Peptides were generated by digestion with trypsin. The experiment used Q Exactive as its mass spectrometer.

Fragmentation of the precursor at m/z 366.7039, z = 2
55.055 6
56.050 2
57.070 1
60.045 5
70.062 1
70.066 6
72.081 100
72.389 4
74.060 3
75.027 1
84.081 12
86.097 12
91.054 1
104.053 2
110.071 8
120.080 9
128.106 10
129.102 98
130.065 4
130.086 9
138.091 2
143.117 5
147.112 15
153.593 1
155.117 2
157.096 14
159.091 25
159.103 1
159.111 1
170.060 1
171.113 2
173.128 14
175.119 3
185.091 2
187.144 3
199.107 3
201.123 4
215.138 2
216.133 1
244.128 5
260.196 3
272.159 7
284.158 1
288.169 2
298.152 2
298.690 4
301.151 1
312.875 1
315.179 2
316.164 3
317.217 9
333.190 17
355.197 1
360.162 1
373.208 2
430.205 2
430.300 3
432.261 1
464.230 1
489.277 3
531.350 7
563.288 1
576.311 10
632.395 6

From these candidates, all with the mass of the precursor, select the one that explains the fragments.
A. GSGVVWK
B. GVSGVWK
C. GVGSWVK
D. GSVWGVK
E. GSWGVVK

Pick B, GVSGVWK.

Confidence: 0.99
Peaks accounted for: 72.081 (Imm-V) | 129.102 (a2) | 159.091 (Imm-W) | 333.190 (y2) | 147.112 (y1) | 157.096 (b2) | 84.081 (Imm-K-17) | 576.311 (y5) | 130.086 (y1-17) | 60.045 (Imm-S) | 244.128 (b3) | 489.277 (y4) | 316.164 (y2-17) | 430.205 (internal SGVW) | 315.179 (y2-18) | 216.133 (a3) | 432.261 (y3) | 301.151 (b4)
Likely interfering peptide: VTTLGLK [z=2] - 201.123 (b2) | 260.196 (y2) | 317.217 (y3) | 430.300 (y4) | 531.350 (y5) | 632.395 (y6)